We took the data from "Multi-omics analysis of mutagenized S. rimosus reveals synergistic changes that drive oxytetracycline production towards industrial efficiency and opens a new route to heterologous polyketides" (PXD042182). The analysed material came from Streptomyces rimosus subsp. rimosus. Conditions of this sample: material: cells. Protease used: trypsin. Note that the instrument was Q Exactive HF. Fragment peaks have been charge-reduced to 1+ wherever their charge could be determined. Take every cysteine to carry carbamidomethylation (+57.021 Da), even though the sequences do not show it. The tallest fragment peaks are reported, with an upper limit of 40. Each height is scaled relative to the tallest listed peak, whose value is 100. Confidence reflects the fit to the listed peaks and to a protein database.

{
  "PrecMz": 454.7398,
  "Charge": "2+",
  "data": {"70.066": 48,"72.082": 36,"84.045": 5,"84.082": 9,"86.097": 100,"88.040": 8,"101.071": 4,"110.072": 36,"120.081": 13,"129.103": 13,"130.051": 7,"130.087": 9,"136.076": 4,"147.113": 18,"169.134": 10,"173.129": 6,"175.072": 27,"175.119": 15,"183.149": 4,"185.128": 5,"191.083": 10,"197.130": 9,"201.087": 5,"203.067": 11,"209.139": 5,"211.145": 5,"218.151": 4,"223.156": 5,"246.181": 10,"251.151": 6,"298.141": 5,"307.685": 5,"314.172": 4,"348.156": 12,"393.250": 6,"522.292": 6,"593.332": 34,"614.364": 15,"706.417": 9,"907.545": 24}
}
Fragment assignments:
y1	147.11
y2	246.18
y3	393.25
y4	522.29
y5	593.33
y6	706.42
b2	203.07
y1-H2O	129.10
y1-NH3	130.09
b3-H2O	298.14
a1	88.04
a2	175.07
int. LA	185.13
int. AE	201.09
int. LAE	314.17
int. AEF	348.16
Imm-V	72.08
Imm-E-H2O	84.05
Imm-K-NH3	84.08
Imm-L/I	86.10
Imm-F	120.08
Possible sequences:
1) DSLAEFVK - 99%
Modified residues: none
Molecular formula: C41H65N9O14
Monoisotopic mass: 907.4651 Da
Error: -0.1 ppm
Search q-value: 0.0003
Protein match: Nucleoid-associated protein Lsr2 (lsr2, A0ABY3Z2Z2)
Order taken from the database: D1-S2